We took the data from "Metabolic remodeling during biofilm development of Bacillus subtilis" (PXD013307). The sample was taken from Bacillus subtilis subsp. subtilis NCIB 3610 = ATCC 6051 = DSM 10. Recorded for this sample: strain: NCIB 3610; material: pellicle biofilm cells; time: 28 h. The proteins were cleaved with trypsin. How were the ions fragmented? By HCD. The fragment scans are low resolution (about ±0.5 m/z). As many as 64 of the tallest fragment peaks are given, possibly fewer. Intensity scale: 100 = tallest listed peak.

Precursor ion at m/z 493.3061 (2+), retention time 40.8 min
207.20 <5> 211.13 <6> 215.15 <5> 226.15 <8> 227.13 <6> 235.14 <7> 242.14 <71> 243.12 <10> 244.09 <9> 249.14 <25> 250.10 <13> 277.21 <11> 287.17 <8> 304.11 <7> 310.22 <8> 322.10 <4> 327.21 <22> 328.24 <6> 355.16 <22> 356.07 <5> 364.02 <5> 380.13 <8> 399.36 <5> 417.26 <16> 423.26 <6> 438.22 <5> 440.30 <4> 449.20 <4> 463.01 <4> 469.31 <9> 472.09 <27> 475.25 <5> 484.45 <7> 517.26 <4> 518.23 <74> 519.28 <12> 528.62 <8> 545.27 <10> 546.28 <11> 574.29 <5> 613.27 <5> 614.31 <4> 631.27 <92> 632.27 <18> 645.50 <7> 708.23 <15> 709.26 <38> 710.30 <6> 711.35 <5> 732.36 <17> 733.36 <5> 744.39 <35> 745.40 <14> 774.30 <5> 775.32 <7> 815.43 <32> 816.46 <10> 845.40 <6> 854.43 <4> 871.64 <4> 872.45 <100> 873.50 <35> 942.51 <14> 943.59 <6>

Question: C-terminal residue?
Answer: It is arginine (R).

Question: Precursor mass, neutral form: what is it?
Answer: M = (m/z − 1.00728) × 2 = 984.598 Da.

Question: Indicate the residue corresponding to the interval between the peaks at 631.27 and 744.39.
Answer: The peaks are 113.12 apart, matching leucine or isoleucine (L/I) with residue mass 113.08.

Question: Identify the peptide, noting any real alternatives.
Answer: IGALLTIER
Probability: 0.99
Lower-ranked matches: none in contention

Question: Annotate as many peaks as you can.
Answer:
m/z 242.14: b3
m/z 287.17: y2-NH3
m/z 304.11: y2
m/z 327.21: a4
m/z 355.16: b4
m/z 356.07: b4 13C
m/z 417.26: y3
m/z 440.30: a5
m/z 518.23: y4
m/z 519.28: y4 13C
m/z 613.27: y5-H2O
m/z 631.27: y5
m/z 632.27: y5 13C
m/z 744.39: y6
m/z 745.40: y6 13C
m/z 815.43: y7
m/z 816.46: y7 13C
m/z 854.43: y8-H2O
m/z 872.45: y8
m/z 873.50: y8 13C

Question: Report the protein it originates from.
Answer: Cyclic di-AMP synthase CdaA (cdaA, Q45589), residues 128 to 136.

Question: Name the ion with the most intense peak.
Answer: Ion: y8. m/z: 872.45. Corresponds to the last 8 residues (GALLTIER), charge 1+.